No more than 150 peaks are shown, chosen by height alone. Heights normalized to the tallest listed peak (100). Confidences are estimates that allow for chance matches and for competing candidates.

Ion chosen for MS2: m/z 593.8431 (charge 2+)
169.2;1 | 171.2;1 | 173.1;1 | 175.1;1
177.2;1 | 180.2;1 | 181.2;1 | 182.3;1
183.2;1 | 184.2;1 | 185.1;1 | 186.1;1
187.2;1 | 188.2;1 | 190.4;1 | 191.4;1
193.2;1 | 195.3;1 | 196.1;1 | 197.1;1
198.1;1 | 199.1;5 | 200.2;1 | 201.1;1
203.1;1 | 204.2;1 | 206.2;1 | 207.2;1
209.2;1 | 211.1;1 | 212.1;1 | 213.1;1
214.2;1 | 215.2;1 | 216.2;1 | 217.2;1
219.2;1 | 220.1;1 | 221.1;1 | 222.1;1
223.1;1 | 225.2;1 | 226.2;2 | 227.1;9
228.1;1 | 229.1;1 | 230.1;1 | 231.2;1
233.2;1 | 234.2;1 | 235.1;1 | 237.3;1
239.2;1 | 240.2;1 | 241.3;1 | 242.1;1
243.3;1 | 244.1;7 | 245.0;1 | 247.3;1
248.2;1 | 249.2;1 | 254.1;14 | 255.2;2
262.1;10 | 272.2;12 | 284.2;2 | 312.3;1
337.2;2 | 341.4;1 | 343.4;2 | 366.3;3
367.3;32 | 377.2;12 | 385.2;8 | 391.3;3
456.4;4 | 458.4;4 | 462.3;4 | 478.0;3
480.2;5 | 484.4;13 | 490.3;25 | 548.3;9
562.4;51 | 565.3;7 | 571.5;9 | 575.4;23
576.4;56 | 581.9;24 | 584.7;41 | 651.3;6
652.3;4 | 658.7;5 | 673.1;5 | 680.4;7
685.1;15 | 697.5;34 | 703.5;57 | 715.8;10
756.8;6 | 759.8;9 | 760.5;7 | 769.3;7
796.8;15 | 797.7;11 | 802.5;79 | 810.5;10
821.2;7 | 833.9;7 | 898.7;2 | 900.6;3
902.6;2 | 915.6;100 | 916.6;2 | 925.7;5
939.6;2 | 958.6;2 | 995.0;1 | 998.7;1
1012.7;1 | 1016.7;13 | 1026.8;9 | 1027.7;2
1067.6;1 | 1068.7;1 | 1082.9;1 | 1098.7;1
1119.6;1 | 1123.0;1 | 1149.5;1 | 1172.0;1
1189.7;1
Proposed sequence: [+57.0215]-LTIVNVIDSR 80%
Labelled peaks:
b(2)-H2O	254.1
y(2)	262.1
b(2)	272.2
b(3)-H2O	367.3
y(3)	377.2
b(3)	385.2
a(4)	456.4
y(8)^2	458.4
b(4)	484.4
y(4)	490.3
prec-H2O^2	584.7
b(6)-NH3	680.4
b(6)	697.5
y(6)	703.5
y(7)	802.5
b(7)	810.5
y(8)-NH3	898.7
y(8)	915.6
y(8)+i	916.6
b(8)	925.7
y(9)	1016.7

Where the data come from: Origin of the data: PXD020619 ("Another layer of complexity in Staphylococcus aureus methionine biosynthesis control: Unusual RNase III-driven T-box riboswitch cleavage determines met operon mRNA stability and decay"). Species of origin: Staphylococcus aureus subsp. aureus str. Newman. The sample: strain: Newman; material: cells; medium: chemically defined medium without methionine; treatment: methionine addition after methionine deprivation; dose: 10 mM methionine. The sample was digested using trypsin. Low-resolution MS/MS; allow 0.5 m/z on fragment masses.